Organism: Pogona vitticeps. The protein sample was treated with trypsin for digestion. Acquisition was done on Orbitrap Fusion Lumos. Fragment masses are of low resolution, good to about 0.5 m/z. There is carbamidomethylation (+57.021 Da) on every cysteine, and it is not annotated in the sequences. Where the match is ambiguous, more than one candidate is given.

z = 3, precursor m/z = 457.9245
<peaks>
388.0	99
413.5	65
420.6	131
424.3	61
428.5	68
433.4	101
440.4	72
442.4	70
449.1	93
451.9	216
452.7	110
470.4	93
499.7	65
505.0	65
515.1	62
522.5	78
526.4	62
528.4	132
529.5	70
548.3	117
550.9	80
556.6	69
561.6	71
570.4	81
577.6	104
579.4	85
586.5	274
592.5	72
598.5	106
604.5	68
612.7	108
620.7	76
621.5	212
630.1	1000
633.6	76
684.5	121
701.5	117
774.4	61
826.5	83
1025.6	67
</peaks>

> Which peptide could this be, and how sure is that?
LSLRKPEDAQSK (confidence 0.99)

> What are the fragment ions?
630.1 y11²⁺; 586.5 y10²⁺; 420.6 y11³⁺; 548.3 y5; 598.5 b5; 577.6 y10-H2O²⁺; 433.4 y4; 388.0 y7²⁺; 470.4 b4 or b8²⁺; 442.4 a4; 604.5 b11-H2O²⁺; 774.4 y7

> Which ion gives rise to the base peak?
Assignment for m/z 630.1: y11²⁺, i.e. the last 11 residues (SLRKPEDAQSK), charge 2+.

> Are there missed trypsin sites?
The enzyme failed to cut after R4, giving a count of 1.

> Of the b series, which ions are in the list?
b5.

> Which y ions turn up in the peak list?
y4, y5, y7, y10 and y11.